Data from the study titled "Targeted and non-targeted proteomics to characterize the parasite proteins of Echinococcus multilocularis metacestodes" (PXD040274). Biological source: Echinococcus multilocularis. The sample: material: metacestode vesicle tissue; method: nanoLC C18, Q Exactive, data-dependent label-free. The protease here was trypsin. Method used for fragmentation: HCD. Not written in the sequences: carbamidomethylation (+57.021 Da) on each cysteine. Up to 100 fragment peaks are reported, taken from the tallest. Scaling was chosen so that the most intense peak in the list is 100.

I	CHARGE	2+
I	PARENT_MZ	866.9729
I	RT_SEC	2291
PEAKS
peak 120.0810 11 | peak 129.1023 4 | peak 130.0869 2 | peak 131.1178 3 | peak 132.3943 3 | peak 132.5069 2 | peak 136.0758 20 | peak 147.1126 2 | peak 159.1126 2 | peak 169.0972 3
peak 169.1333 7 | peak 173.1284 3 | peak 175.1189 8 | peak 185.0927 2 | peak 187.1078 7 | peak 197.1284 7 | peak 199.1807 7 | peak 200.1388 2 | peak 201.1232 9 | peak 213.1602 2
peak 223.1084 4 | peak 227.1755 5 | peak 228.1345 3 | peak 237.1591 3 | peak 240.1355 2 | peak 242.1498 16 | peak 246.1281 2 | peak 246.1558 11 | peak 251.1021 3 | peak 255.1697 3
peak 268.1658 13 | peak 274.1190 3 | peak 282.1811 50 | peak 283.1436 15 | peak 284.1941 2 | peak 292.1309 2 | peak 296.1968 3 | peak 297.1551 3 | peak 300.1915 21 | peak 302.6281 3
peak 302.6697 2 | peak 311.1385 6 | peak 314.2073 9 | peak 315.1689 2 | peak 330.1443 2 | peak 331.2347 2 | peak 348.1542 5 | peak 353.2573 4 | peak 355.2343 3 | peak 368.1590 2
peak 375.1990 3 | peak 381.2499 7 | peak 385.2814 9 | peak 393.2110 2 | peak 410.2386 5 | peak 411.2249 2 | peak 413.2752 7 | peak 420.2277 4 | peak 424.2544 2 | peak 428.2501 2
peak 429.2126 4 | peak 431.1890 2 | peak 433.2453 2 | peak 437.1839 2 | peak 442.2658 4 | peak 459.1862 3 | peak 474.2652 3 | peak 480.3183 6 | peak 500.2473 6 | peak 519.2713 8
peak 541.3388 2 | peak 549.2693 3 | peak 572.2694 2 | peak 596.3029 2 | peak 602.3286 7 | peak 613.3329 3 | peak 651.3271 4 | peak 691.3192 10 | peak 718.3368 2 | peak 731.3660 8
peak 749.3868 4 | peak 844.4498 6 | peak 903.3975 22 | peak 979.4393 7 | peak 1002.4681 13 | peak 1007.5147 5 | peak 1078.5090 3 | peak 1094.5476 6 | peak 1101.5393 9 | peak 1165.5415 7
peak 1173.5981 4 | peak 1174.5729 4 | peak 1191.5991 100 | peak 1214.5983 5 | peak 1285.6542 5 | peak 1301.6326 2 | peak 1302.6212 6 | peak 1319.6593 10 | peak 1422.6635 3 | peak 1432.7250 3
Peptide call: unidentified
Observed mass: 1731.931 Da
A peptide near this m/z would explain some peaks: SYPVALVVPDGDALCR, charge 2, m/z 866.44; its peaks: y1 175.1189, b2 251.1021, b3 348.1542, y4 519.2713, y6 691.3192, y8 903.3975, y9 1002.4681, y10 1101.5393, y12 1285.6542